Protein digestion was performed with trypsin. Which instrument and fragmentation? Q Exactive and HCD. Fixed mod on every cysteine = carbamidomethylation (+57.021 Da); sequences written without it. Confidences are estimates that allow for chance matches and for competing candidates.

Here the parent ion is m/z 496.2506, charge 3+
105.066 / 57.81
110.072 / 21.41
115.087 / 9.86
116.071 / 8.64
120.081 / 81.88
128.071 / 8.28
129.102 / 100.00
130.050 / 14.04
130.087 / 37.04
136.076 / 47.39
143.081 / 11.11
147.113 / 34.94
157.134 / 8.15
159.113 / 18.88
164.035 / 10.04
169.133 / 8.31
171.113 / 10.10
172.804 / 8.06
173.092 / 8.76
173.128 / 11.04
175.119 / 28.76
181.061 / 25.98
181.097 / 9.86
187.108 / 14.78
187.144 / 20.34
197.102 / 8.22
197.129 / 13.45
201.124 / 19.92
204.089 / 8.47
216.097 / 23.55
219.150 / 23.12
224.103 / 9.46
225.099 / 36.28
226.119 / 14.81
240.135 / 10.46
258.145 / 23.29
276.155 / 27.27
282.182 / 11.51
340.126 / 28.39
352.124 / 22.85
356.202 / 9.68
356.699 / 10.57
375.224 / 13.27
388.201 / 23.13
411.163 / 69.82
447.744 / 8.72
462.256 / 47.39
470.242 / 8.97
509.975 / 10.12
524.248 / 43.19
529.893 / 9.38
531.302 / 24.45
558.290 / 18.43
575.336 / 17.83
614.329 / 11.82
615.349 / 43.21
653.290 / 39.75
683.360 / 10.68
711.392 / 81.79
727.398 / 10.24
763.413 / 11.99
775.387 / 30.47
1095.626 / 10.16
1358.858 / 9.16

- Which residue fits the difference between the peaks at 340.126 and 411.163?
  The match is alanine (A): gap 71.037, residue mass 71.037.

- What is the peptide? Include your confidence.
  SHDALEASTLSVEK
Confidence: almost certain

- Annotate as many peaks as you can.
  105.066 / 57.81 [n/a]
110.072 / 21.41 [immonium H]
115.087 / 9.86 [n/a]
116.071 / 8.64 [n/a]
120.081 / 81.88 [n/a]
128.071 / 8.28 [n/a]
129.102 / 100.00 [y1-H2O]
130.050 / 14.04 [n/a]
130.087 / 37.04 [y1-NH3]
136.076 / 47.39 [n/a]
143.081 / 11.11 [n/a]
147.113 / 34.94 [y1]
157.134 / 8.15 [n/a]
159.113 / 18.88 [n/a]
164.035 / 10.04 [n/a]
169.133 / 8.31 [n/a]
171.113 / 10.10 [n/a]
172.804 / 8.06 [n/a]
173.092 / 8.76 [n/a]
173.128 / 11.04 [n/a]
175.119 / 28.76 [n/a]
181.061 / 25.98 [n/a]
181.097 / 9.86 [n/a]
187.108 / 14.78 [n/a]
187.144 / 20.34 [n/a]
197.102 / 8.22 [a2]
197.129 / 13.45 [n/a]
201.124 / 19.92 [n/a]
204.089 / 8.47 [n/a]
216.097 / 23.55 [n/a]
219.150 / 23.12 [n/a]
224.103 / 9.46 [n/a]
225.099 / 36.28 [b2]
226.119 / 14.81 [n/a]
240.135 / 10.46 [n/a]
258.145 / 23.29 [y2-H2O]
276.155 / 27.27 [y2]
282.182 / 11.51 [n/a]
340.126 / 28.39 [b3]
352.124 / 22.85 [n/a]
356.202 / 9.68 [n/a]
356.699 / 10.57 [n/a]
375.224 / 13.27 [y3]
388.201 / 23.13 [n/a]
411.163 / 69.82 [b4]
447.744 / 8.72 [n/a]
462.256 / 47.39 [y4]
470.242 / 8.97 [n/a]
509.975 / 10.12 [n/a]
524.248 / 43.19 [b5]
529.893 / 9.38 [n/a]
531.302 / 24.45 [n/a]
558.290 / 18.43 [n/a]
575.336 / 17.83 [y5]
614.329 / 11.82 [n/a]
615.349 / 43.21 [n/a]
653.290 / 39.75 [b6]
683.360 / 10.68 [n/a]
711.392 / 81.79 [n/a]
727.398 / 10.24 [n/a]
763.413 / 11.99 [y7]
775.387 / 30.47 [n/a]
1095.626 / 10.16 [n/a]
1358.858 / 9.16 [n/a]

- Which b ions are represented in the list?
  b2, b3, b4, b5 and b6.

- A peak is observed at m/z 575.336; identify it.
  m/z 575.336 represents y5, namely the last 5 residues (LSVEK), charge 1+.

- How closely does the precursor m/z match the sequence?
  The mass error is -0.8 ppm, as the calculated m/z is 496.2510.